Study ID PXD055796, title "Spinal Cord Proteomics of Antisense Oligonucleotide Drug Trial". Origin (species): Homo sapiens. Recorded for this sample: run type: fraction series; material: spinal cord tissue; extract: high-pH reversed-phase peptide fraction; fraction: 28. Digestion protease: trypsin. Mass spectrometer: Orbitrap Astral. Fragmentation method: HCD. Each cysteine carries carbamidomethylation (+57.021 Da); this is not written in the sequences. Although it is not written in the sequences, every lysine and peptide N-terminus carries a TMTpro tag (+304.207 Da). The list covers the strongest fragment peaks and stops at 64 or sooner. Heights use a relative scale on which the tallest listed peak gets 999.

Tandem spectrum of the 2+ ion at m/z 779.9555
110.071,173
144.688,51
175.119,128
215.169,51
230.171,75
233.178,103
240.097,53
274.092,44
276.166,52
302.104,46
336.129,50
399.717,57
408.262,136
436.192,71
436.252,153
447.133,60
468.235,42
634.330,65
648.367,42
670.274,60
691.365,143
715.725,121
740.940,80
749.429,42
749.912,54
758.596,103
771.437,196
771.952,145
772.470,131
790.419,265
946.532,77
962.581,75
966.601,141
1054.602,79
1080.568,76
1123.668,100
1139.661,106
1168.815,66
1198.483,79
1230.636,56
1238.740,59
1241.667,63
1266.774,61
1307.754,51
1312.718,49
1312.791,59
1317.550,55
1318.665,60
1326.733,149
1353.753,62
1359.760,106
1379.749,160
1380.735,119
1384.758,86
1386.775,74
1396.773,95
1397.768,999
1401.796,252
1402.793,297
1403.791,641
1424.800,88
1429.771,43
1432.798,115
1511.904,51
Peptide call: MKGVVCTR (0.90)
Mods: only the fixed ones; Molecular formula: C54[13C]14H121N15[15N]4O17S2; Calculated monoisotopic mass: 1557.8980 Da; Bond coverage: 6 of 7; Protein: Myelin P2 protein (PMP2, P02689); Residues: 120-127
What each peak is:
mz,ion
175.119,y1+
276.166,y2+
436.192,y3+
634.330,y5+
691.365,y6+
1123.668,y7+
436.252,b1+
408.262,a1+
771.437,prec-NH3++